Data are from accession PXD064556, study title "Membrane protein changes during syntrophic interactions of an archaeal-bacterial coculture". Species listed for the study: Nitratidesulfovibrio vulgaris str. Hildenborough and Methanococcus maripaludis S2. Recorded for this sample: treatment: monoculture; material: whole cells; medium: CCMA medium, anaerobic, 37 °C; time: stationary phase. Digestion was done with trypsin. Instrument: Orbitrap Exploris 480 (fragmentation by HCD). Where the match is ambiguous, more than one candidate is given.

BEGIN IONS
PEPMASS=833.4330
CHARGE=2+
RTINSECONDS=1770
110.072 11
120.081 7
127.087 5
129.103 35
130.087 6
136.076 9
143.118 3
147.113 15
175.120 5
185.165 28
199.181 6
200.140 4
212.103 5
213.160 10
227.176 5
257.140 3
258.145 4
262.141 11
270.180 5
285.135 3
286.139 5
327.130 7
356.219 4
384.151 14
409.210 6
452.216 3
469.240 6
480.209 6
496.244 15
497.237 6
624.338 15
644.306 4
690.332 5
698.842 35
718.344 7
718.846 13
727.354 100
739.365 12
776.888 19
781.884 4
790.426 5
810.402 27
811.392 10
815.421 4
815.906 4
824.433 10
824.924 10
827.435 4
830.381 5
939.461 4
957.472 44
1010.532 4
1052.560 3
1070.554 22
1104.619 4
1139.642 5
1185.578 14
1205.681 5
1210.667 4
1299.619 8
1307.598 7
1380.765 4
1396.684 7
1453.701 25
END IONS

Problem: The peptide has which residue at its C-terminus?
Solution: Residue: lysine (K).

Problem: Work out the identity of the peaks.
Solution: 147.113: y1+, 262.141: y2+, 409.210: y3+, 496.244: y4+, 624.338: y5+, 739.365: y6+, 810.402: y7+, 957.472: y8+, 1070.554: y9+, 1185.578: y10+, 1299.619: y11+, 1396.684: y12+, 698.842: y12++, 1453.701: y13+, 727.354: y13++, 776.888: y14++, 213.160: b2+, 270.180: b3+, 129.103: y1-H2O+, 130.087: y1-NH3+, 939.461: y8-H2O+, 690.332: y12-NH3++, 718.344: y13-H2O++, 718.846: y13-NH3++, 185.165: a2+, 824.924: prec-NH3++, 212.103: int(PN), 327.130: int(PND), 384.151: int(GPND), 120.081: imm. F

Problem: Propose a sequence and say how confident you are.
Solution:
- LVGPNDLFADKSFDK (confidence 99%)

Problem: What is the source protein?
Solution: Fructose-1,6-bisphosphate aldolase/phosphatase (fbp, Q6M0F4, Methanococcus maripaludis), residues 304 to 318.

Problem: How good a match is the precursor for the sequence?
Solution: The error is +6.3 ppm, given a calculated m/z of 833.4278.

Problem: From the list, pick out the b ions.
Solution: b2 and b3.